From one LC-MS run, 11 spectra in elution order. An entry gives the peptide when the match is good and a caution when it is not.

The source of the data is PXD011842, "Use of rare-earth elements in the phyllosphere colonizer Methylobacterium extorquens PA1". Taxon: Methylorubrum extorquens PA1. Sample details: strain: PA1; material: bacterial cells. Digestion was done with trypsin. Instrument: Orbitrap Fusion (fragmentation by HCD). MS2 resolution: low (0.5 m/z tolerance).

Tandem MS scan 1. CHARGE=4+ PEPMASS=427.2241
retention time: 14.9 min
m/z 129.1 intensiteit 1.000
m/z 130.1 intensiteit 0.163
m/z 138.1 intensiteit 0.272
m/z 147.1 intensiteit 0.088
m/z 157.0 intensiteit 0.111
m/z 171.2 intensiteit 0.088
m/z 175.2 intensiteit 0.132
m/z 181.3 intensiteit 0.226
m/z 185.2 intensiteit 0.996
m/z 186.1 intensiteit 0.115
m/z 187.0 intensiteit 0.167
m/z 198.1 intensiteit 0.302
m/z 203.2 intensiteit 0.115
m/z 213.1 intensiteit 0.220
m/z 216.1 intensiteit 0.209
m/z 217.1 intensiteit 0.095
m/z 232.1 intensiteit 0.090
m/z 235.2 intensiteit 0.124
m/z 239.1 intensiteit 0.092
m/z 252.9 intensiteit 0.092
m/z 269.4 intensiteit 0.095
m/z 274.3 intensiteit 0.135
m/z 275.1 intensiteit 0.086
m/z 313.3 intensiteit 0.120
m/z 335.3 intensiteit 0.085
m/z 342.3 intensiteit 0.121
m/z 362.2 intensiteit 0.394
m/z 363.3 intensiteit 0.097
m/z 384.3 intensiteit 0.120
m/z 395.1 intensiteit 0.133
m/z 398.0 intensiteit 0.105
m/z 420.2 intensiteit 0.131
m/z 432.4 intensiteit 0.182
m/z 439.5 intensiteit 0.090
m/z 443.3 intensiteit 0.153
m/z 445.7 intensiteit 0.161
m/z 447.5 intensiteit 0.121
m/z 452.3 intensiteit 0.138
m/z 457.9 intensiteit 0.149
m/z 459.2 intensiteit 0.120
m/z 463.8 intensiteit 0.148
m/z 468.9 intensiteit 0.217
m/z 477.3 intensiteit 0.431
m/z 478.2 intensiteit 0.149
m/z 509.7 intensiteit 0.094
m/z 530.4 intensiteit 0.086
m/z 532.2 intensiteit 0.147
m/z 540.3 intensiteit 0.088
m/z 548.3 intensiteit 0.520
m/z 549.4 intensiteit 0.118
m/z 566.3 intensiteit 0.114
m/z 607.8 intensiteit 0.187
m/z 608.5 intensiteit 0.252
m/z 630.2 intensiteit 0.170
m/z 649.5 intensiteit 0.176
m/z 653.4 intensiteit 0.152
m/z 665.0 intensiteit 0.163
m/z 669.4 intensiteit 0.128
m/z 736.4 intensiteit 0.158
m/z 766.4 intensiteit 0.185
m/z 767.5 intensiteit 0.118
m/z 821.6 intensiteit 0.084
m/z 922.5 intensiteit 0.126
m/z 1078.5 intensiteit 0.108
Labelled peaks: nothing assigned
Call: unidentified
Neutral mass: 1704.867 Da

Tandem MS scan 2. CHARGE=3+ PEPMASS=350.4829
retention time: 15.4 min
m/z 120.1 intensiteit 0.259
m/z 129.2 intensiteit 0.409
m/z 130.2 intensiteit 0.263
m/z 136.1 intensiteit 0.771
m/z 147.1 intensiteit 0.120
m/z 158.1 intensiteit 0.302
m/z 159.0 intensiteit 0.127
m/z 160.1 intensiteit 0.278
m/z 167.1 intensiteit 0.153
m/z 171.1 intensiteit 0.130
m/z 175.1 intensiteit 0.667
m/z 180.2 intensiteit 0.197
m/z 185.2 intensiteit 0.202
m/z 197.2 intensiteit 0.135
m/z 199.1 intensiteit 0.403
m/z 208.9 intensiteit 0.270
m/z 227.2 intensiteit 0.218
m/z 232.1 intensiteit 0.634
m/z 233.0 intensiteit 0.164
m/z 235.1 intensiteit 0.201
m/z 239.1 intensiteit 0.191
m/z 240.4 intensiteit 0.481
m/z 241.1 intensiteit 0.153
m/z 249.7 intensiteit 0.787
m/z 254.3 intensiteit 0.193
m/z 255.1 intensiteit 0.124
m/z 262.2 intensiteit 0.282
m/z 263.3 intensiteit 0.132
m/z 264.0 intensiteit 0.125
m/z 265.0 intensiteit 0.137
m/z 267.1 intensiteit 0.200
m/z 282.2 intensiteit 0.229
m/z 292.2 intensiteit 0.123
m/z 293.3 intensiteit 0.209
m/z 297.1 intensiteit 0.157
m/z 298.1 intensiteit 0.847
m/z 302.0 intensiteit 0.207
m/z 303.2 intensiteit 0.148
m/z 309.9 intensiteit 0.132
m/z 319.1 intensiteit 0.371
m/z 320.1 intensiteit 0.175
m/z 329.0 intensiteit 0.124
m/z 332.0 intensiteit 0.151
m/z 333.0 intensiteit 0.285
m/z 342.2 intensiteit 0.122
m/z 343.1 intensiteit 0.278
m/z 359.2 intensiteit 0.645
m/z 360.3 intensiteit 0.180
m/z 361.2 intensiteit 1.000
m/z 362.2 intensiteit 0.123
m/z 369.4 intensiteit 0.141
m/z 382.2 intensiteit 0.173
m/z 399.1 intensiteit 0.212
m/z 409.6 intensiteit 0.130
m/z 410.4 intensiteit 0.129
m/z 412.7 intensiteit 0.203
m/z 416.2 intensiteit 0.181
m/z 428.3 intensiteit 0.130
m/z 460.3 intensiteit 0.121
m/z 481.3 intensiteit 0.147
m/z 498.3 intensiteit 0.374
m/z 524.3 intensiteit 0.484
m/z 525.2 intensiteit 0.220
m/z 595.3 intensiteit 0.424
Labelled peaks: nothing assigned
Call: none found
Neutral mass: 1048.427 Da

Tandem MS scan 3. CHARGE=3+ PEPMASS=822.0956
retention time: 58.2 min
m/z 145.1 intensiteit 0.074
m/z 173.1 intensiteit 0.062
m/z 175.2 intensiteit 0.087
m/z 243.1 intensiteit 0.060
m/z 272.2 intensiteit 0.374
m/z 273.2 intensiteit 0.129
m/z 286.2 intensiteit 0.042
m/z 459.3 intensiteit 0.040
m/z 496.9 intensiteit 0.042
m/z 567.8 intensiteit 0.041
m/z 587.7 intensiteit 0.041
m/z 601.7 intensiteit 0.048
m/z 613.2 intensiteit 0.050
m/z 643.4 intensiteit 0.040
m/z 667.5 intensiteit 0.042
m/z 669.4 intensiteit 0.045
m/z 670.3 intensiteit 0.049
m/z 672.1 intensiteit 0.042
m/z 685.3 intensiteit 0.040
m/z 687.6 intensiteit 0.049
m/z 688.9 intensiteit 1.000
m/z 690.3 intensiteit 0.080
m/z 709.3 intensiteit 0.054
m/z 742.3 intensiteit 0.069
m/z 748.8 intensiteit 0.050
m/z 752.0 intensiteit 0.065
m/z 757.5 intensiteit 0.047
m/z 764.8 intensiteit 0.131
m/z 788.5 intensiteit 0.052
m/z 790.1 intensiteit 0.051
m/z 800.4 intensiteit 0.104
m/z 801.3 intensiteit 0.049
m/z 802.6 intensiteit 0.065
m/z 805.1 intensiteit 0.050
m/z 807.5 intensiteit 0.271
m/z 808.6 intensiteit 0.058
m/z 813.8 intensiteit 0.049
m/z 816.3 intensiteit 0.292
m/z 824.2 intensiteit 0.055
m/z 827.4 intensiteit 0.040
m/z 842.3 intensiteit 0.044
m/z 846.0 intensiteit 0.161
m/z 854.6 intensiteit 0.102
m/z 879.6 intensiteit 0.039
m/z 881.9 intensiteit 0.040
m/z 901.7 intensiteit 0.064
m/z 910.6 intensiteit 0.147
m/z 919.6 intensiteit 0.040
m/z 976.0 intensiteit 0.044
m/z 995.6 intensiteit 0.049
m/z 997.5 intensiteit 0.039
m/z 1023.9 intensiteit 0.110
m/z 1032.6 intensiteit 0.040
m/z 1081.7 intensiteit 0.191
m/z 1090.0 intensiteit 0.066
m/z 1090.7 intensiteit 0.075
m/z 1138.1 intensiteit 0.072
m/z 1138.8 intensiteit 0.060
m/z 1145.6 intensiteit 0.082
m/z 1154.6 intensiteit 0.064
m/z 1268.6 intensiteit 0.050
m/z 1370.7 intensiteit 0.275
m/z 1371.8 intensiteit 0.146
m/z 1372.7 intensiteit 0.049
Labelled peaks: y1 +R at 175.2; y15^2+ at 854.6; y19^2+ at 1032.6; y19^3+ at 688.9; y20^2+ +D at 1090.0; y21^3+ +L at 764.8; b2 +TA at 173.1; b3 +L at 286.2; b8 at 757.5; b14^2+ at 669.4; b22^2+ at 1145.6; y8-17 at 997.5; a2 at 145.1; y19-18^2+ or y19-17^2+ at 1023.9; parent-18^3+ at 816.3
Call: TALDGGIEGRPGNVLFYATSNRR
Estimated confidence: moderate, 80%
Not ruled out: anything else [very weak, 20%]
Neutral mass: 2463.265 Da

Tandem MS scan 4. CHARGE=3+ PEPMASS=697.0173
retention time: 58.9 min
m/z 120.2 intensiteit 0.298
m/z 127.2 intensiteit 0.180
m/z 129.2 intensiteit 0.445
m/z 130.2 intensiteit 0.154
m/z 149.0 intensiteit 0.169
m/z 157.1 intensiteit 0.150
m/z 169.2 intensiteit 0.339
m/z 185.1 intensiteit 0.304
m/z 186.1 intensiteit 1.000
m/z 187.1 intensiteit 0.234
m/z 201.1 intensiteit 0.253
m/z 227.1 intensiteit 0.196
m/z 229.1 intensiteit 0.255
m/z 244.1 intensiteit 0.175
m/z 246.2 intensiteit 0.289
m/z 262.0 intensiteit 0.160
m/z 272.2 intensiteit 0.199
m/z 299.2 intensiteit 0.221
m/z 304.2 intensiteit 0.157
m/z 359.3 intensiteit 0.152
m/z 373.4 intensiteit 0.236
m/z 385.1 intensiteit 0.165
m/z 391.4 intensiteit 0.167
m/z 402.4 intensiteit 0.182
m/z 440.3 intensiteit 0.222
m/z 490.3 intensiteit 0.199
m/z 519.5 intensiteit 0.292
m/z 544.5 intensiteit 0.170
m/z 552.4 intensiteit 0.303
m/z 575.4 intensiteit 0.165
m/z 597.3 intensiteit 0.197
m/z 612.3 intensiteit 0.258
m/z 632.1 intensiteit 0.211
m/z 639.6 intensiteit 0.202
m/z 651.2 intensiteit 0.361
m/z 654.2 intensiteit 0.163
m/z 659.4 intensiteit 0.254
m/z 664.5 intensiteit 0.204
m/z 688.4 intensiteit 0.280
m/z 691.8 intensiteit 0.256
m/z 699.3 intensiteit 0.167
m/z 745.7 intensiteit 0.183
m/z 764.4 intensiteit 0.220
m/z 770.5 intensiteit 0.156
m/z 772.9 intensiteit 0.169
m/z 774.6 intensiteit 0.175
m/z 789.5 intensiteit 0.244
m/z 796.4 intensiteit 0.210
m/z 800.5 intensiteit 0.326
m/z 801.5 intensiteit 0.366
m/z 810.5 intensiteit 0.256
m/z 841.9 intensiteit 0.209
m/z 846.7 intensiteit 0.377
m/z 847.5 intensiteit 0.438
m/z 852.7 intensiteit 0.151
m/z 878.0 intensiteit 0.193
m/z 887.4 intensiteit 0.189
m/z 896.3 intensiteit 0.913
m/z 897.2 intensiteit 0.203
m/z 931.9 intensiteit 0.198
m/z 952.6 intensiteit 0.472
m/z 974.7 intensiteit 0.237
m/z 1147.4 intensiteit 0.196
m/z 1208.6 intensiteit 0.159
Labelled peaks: nothing assigned
Call: no peptide assigned
Neutral mass: 2088.030 Da

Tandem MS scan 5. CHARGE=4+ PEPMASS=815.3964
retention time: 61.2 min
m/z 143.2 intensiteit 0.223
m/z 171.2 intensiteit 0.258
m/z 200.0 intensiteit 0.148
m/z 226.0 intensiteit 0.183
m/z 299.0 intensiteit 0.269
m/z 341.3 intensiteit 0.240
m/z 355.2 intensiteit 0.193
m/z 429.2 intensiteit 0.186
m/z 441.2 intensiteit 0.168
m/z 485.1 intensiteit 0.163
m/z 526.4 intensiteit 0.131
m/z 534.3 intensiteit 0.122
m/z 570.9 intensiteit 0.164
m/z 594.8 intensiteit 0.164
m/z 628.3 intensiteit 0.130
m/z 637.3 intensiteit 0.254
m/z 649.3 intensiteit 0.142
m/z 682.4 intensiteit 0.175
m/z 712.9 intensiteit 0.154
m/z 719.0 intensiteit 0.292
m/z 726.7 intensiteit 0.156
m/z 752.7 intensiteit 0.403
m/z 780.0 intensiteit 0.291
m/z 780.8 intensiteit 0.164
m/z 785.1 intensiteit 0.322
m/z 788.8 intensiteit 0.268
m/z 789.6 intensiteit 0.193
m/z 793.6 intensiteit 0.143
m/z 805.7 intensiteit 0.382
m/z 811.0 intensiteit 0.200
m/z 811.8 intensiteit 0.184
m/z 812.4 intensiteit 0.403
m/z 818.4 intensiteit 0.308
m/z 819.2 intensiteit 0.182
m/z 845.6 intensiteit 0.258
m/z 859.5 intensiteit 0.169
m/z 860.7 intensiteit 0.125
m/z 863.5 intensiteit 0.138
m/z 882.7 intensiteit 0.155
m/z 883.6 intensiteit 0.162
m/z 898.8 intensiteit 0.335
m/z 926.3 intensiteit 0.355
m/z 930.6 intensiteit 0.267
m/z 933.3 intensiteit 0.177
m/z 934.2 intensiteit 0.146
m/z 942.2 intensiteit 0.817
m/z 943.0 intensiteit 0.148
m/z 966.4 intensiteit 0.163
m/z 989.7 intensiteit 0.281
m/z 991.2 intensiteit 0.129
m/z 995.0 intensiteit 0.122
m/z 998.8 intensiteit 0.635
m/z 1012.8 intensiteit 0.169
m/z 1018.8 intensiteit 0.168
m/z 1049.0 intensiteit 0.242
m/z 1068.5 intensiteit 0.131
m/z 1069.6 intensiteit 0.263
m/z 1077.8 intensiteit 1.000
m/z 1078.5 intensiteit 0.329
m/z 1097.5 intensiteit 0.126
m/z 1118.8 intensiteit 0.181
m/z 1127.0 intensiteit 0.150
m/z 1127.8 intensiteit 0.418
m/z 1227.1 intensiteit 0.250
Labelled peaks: nothing assigned
Call: unknown
Neutral mass: 3257.556 Da

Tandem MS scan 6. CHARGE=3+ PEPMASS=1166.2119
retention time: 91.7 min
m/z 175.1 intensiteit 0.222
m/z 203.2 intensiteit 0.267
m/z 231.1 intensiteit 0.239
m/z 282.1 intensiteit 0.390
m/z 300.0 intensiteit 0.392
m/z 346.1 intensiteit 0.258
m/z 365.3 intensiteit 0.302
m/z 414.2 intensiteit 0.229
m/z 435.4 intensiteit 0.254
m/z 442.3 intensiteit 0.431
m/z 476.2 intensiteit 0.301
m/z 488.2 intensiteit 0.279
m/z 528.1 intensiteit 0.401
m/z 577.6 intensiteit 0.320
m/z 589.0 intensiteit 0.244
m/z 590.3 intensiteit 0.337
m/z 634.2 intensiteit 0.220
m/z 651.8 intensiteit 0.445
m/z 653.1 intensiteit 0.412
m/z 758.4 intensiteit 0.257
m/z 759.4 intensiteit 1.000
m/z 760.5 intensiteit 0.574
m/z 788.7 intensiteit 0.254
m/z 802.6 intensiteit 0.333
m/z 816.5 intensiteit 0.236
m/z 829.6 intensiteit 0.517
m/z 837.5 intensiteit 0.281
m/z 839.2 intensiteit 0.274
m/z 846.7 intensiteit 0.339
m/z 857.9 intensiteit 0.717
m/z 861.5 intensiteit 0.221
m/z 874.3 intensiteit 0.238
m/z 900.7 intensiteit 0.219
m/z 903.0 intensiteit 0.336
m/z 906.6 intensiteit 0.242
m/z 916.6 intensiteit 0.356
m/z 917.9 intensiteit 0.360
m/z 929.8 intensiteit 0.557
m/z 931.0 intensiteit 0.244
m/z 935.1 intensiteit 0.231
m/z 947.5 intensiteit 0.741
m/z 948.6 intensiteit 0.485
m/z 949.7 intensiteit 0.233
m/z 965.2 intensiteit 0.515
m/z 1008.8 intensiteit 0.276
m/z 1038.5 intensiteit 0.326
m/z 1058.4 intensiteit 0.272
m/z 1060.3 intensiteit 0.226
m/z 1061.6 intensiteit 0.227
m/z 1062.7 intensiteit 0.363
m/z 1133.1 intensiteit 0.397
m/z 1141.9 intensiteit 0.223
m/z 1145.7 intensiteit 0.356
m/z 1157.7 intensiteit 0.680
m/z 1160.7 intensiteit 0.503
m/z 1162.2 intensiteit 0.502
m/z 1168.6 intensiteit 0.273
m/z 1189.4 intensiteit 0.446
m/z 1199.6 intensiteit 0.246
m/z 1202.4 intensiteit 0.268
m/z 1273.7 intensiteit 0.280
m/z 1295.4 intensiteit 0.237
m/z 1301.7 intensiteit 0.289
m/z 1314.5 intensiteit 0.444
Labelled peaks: y1 +R at 175.1; y4 +MGL at 476.2; y7 +PGE at 759.4; y9 +ST at 947.5; y11 +EI at 1189.4; y16^2+ at 839.2; b2 +ET at 231.1; y12-17 at 1273.7; a2 at 203.2; y7 isotope at 760.5; y9 isotope at 948.6
Call: ETSAAQFTGEIDHFSQAVTEGTEISTPGEMGLR
Estimated confidence: strong, 90%
Not ruled out: -
Elemental formula: C148H230N40O56S | Neutral mass: 3495.614 Da

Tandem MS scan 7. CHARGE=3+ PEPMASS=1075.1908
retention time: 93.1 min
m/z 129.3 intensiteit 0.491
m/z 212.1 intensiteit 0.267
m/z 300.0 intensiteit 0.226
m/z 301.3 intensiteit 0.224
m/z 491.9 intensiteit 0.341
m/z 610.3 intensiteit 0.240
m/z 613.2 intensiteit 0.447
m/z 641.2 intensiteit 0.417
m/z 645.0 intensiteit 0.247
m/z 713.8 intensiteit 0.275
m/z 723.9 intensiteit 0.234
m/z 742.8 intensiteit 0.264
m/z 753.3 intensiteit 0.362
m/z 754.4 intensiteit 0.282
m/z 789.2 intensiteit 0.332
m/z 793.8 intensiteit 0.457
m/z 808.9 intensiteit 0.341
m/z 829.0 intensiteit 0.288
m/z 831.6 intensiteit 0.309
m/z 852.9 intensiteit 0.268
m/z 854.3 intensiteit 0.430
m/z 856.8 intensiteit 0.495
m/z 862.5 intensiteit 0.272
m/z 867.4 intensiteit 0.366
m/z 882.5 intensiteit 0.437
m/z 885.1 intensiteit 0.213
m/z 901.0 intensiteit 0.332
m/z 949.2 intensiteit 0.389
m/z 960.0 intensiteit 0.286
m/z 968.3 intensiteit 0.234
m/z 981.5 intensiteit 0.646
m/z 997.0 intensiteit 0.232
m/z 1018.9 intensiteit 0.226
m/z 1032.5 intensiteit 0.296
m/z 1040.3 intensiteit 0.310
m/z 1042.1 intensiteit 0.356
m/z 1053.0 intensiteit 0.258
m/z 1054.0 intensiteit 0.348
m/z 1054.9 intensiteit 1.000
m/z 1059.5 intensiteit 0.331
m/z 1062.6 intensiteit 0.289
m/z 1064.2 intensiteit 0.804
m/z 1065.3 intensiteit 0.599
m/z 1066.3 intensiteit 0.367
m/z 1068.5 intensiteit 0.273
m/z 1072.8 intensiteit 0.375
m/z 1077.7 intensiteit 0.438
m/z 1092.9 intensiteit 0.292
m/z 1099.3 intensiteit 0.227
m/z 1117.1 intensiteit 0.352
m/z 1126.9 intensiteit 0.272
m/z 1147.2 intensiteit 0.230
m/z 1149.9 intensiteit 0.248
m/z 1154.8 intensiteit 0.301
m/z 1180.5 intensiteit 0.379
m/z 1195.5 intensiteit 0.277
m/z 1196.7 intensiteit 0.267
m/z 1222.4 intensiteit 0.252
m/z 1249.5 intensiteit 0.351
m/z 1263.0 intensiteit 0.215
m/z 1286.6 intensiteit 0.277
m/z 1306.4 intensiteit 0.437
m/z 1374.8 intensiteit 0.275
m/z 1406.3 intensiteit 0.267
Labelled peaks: nothing assigned
Call: none found
Neutral mass: 3222.551 Da

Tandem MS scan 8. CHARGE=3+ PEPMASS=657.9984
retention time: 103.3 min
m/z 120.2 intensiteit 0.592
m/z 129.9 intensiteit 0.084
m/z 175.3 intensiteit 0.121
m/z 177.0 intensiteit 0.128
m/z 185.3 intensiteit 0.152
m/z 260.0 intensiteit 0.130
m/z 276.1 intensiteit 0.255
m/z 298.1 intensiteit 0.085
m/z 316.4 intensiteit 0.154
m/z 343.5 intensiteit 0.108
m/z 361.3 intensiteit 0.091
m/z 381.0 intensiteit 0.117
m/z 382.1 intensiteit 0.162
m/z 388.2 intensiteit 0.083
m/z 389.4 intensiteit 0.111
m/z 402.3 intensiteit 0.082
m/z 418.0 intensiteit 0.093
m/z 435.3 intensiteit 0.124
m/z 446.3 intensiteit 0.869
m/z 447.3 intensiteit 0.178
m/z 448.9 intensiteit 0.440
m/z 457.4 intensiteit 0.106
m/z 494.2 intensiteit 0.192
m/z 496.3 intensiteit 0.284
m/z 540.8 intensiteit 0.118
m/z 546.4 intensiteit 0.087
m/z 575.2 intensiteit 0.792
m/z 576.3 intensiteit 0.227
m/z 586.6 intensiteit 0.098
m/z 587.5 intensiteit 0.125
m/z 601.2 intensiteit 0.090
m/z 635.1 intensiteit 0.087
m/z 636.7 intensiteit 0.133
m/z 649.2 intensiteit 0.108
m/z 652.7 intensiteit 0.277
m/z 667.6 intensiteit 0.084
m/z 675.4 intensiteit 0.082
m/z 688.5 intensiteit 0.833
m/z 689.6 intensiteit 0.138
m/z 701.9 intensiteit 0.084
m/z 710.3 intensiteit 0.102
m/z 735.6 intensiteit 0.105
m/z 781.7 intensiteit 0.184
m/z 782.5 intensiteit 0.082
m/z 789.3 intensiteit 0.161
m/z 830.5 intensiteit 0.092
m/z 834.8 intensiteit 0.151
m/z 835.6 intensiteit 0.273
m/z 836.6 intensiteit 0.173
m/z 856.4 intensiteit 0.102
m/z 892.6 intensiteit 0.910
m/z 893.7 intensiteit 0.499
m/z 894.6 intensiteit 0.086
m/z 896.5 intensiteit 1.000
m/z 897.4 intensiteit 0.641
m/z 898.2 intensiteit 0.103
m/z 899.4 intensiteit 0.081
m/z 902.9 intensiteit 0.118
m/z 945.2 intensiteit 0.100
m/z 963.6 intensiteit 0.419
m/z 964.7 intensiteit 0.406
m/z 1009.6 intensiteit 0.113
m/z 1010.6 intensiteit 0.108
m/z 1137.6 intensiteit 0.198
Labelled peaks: nothing assigned
Call: no peptide assigned
Neutral mass: 1970.973 Da

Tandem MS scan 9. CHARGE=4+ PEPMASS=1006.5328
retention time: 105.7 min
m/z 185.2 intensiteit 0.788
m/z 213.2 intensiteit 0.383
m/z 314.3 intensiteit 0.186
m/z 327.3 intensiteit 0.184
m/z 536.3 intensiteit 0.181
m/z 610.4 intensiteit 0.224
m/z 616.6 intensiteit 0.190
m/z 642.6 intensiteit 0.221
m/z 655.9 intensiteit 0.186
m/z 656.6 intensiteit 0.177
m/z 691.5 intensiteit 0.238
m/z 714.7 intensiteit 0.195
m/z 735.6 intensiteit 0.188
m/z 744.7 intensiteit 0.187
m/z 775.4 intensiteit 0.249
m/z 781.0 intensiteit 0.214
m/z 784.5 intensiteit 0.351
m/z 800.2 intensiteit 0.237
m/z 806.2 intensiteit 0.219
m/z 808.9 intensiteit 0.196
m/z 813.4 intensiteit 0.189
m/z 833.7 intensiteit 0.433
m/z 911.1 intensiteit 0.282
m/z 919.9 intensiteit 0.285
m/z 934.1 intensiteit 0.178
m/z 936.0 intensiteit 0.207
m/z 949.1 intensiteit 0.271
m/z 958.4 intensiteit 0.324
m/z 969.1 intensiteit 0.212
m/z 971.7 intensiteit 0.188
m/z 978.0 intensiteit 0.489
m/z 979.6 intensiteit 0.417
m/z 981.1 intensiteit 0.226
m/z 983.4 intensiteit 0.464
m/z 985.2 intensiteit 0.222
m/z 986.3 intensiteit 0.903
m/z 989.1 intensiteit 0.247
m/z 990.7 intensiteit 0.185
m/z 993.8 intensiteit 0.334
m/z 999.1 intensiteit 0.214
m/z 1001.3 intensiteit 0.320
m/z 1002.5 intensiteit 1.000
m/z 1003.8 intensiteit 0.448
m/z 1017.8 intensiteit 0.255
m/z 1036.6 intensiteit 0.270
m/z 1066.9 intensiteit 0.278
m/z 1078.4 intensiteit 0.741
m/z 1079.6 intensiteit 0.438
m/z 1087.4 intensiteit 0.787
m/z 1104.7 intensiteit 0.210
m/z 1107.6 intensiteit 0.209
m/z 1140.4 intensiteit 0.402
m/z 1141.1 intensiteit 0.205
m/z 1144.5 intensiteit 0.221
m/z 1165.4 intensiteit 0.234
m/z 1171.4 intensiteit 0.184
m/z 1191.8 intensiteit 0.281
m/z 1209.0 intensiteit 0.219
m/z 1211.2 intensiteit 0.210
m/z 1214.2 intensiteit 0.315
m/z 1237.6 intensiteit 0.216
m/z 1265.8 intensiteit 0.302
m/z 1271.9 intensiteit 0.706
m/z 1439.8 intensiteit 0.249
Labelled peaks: y10 at 1078.4; y11 +I at 1191.8; y15^2+ at 833.7; y18^2+ +TGF at 986.3; y19^2+ +T at 1036.6; y19^3+ at 691.5; y20^2+ +T at 1087.4; y34^3+ at 1237.6; b2 +VI at 213.2; b3 +T at 314.3; a2 at 185.2; y10 isotope at 1079.6
Call: VITAEEAIALIRENDVLTTTGFVQSC[+57.0215]IPEALHAALEK
Estimated confidence: moderate, 80%
Not ruled out: anything else [very weak, 20%]
Neutral mass: 4022.102 Da

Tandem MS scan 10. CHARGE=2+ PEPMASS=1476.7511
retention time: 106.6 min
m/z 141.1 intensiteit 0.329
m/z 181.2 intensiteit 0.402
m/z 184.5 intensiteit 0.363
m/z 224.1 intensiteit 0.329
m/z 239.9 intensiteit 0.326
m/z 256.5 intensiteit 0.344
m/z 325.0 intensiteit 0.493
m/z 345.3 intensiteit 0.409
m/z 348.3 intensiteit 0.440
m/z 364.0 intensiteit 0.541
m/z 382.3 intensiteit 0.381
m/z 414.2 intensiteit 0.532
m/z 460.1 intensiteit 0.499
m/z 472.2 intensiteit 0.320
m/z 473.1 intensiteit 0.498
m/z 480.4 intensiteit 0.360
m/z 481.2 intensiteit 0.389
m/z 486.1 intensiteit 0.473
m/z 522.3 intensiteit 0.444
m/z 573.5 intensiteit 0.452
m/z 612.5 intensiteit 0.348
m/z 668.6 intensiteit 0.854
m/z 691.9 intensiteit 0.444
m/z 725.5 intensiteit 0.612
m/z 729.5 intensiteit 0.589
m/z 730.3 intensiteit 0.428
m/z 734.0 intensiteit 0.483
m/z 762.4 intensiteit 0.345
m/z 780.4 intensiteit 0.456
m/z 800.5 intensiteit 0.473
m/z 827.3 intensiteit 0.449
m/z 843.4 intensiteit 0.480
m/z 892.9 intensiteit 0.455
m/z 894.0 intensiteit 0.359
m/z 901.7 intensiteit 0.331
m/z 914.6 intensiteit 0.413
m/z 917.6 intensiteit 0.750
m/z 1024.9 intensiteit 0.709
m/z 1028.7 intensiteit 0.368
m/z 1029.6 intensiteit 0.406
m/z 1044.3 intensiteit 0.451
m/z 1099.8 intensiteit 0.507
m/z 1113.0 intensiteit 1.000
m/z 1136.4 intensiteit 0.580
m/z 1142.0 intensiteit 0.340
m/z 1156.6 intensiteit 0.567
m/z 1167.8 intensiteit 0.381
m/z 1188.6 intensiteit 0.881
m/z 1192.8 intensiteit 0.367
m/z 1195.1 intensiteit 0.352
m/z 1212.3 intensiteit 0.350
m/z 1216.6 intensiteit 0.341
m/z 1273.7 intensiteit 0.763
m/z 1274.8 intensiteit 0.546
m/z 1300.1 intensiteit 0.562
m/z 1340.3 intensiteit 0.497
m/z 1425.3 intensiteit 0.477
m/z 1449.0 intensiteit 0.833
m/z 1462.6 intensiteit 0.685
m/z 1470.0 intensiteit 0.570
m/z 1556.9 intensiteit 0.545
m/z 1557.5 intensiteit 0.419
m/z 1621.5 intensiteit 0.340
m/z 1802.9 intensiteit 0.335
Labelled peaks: nothing assigned
Call: unidentified
Neutral mass: 2951.488 Da

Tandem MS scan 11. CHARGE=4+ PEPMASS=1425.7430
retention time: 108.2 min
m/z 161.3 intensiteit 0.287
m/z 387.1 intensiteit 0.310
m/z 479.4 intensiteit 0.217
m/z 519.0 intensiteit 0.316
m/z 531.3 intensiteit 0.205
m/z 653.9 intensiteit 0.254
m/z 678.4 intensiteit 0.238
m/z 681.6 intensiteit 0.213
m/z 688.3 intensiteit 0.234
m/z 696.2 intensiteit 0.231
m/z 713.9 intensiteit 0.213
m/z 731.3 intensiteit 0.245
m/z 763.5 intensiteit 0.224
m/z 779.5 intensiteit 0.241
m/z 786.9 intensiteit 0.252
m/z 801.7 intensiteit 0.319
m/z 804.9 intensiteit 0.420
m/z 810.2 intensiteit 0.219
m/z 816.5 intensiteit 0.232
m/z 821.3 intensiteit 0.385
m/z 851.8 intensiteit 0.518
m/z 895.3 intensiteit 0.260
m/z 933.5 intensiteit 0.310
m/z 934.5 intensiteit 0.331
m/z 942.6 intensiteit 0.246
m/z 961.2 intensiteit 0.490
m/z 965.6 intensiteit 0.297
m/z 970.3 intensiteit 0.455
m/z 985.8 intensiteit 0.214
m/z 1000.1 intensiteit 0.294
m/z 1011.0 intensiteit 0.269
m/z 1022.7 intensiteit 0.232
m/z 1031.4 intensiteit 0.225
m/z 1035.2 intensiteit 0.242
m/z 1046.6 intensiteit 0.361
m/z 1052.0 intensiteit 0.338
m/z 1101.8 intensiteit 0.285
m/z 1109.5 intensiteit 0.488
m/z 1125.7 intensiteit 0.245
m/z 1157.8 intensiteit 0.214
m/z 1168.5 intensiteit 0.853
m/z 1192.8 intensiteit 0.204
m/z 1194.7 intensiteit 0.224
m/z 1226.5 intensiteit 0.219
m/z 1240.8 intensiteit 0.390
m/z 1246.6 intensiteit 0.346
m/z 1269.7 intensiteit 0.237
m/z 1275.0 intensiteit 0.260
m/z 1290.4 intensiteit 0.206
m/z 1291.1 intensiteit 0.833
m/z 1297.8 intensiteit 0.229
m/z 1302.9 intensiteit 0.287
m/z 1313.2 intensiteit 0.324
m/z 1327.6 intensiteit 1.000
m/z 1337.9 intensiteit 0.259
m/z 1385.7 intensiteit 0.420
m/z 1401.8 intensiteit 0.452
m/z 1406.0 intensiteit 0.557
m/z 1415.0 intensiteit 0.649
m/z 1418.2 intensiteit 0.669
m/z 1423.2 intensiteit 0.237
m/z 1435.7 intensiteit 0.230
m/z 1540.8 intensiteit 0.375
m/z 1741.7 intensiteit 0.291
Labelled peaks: nothing assigned
Call: no reliable match
Neutral mass: 5698.943 Da